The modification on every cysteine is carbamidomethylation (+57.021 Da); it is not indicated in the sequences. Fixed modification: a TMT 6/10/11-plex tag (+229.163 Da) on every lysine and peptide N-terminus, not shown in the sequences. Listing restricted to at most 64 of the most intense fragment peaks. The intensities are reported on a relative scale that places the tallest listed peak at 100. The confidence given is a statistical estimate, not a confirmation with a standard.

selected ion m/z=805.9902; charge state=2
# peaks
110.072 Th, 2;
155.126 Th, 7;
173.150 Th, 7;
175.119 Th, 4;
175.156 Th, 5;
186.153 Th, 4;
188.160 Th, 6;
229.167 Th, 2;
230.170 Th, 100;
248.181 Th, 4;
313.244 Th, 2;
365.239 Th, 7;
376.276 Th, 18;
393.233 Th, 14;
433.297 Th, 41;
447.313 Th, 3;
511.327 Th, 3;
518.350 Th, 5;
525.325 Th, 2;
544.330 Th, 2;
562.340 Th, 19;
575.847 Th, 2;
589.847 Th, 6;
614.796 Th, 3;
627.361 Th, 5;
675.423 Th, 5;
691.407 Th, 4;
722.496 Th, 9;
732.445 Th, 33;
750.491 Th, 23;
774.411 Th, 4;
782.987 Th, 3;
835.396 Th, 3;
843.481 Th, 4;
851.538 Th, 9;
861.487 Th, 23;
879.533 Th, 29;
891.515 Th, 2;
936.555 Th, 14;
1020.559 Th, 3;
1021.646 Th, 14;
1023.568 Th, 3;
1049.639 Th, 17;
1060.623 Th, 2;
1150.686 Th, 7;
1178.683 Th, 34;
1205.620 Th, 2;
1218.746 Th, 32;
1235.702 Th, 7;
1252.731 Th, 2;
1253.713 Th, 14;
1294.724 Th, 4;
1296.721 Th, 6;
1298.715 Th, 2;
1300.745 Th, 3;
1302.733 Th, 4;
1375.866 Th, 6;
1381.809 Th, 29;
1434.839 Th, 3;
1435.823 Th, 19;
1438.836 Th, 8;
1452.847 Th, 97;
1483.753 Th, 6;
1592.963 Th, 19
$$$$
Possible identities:
#1 YKEGIEGK, 0.99
PTMs: only the fixed ones
Theoretical neutral mass: 1609.9648 Da
Precursor mass error: +0.7 ppm
Intensity explained: 60%
Bond coverage: 7 of 7
Measured neutral mass: 1609.966 Da
Stretches of unproven order: none
Assigned peaks:
230.170,tag ion
433.297,y2
1178.683,b6
732.445,y5
1218.746,y7
879.533,b3
750.491,b2
861.487,y6
562.340,y3
376.276,y1
1049.639,b5
393.233,b1
1021.646,a5
936.555,b4
722.496,a2
851.538,a3
1235.702,b7
365.239,a1
1150.686,a6
589.847,b6++
675.423,y4
843.481,y6-H2O
544.330,y3-H2O
525.325,b5++

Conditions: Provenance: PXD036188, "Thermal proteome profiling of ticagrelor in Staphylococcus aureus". Derived from Staphylococcus aureus. Protease used: trypsin. Measured on Q Exactive.